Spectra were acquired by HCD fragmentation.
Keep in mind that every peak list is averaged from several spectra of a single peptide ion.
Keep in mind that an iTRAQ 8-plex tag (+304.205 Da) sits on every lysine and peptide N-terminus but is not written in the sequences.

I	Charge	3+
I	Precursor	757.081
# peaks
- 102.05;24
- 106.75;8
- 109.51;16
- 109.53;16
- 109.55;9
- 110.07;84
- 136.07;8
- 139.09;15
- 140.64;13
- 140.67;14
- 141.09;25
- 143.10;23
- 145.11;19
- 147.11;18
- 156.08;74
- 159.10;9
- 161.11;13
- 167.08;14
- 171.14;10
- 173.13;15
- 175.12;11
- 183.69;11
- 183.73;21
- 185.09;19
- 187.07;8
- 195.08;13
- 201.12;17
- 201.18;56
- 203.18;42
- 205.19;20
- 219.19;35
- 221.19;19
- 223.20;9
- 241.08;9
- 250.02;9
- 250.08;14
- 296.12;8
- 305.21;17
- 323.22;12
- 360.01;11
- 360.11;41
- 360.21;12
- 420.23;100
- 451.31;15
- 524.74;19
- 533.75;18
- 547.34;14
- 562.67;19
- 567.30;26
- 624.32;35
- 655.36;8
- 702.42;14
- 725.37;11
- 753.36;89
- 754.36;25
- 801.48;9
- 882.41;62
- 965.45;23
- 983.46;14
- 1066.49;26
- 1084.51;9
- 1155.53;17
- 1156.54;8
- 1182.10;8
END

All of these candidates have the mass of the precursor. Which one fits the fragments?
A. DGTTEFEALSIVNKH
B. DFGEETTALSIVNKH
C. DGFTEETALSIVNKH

B fits best. A count of matched b and y ions gives 6 for A, 11 for B and 9 for C.

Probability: 99%
Labelled peaks: b1 (420.23); b4 (753.36); imm. H (110.07); y1 (156.08); b5 (882.41); b3 (624.32); b7-H2O (1066.49); b2 (567.30); b4 iso1 (754.36); imm. E (102.05); b6-H2O (965.45); intact tag (305.21); b8 (1155.53); int(LS) (201.12); int(LS-CO) (173.13); int(NK) (547.34); b6 (983.46); y3 (702.42); a4 (725.37); y4 (801.48); b7 (1084.51); int(GE) (187.07); b8 iso1 (1156.54)